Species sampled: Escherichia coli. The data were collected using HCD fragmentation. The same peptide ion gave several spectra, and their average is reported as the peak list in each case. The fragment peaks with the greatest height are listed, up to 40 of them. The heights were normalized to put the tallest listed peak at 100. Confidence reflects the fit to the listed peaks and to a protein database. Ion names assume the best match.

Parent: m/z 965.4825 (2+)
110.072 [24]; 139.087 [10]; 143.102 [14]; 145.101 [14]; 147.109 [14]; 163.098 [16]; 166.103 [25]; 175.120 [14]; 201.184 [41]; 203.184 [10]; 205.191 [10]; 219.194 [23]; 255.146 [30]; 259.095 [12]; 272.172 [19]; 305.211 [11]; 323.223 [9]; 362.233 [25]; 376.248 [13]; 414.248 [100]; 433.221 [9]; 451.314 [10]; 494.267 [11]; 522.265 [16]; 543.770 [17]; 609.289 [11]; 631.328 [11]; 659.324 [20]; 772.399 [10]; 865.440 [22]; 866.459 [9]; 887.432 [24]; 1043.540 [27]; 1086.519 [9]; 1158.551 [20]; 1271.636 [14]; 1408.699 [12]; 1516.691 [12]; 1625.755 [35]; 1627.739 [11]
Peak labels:
175.120 → y1
272.172 → y2
414.248 → y4
1043.540 → y10
1158.551 → y11
1271.636 → y12
1408.699 → y13
362.233 → b1
522.265 → b2
659.324 → b3
772.399 → b4
887.432 → b5
1086.519 → b7
543.770 → b7^2
609.289 → b8^2
1516.691 → b11
255.146 → y2-17
494.267 → a2
631.328 → a3
110.072 → immonium H
305.211 → whole tag
Top hit: (+304.21)-GC(+57.02)HLDAQMIADAAPR
ID confidence: very high
Modifications: an iTRAQ 8-plex tag on the N-terminus and carbamidomethylation on C2 | Elemental formula: C73[13C]7H132N25[15N]O25S2 | Calculated mass: 1928.9504 Da | Bond coverage: 10 of 14 | Protein's organism: Escherichia coli | Stretches of unproven order: A6-Q7, I9-D11